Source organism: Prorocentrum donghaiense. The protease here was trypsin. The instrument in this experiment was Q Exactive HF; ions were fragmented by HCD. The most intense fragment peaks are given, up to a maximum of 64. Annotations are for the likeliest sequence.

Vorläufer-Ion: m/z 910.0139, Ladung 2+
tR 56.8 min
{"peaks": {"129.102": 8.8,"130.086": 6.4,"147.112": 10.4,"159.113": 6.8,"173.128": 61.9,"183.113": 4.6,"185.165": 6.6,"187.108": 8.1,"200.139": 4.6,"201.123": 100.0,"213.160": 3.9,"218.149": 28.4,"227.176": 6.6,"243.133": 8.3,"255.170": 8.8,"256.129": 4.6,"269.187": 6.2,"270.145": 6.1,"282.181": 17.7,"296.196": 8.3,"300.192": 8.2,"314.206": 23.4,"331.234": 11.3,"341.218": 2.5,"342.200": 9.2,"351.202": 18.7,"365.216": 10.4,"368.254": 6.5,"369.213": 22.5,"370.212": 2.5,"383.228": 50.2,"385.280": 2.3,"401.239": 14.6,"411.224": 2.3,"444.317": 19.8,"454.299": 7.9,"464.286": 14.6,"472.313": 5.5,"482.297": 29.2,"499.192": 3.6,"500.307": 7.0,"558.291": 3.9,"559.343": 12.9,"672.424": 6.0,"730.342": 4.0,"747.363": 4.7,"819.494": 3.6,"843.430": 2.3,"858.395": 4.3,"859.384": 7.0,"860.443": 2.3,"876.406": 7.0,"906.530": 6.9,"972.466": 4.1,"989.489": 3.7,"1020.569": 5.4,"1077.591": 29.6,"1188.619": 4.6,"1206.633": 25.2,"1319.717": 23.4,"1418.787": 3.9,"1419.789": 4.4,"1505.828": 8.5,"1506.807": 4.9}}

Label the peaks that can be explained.
* 147.11 = y1
* 218.15 = y2
* 331.23 = y3
* 444.32 = y4
* 559.34 = y5
* 672.42 = y6
* 819.49 = y7
* 906.53 = y8
* 1020.57 = y9
* 1077.59 = y10
* 1206.63 = y11
* 1505.83 = y14
* 201.12 = b2
* 314.21 = b3
* 129.10 = y1-H2O
* 130.09 = y1-NH3
* 200.14 = y2-H2O
* 1188.62 = y11-H2O
* 183.11 = b2-H2O
* 296.20 = b3-H2O
* 173.13 = a2
* 227.18 = internal LL
* 282.18 = internal TVV-H2O
* 300.19 = internal TVV
* 342.20 = internal LDL

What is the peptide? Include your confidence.
SLLTVVEGNSFLDLIAK 99%

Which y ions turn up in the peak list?
y1, y2, y3, y4, y5, y6, y7, y8, y9, y10, y11 and y14.

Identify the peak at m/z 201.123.
It is b2 at m/z 201.123: the first 2 residues (SL), charge 1+.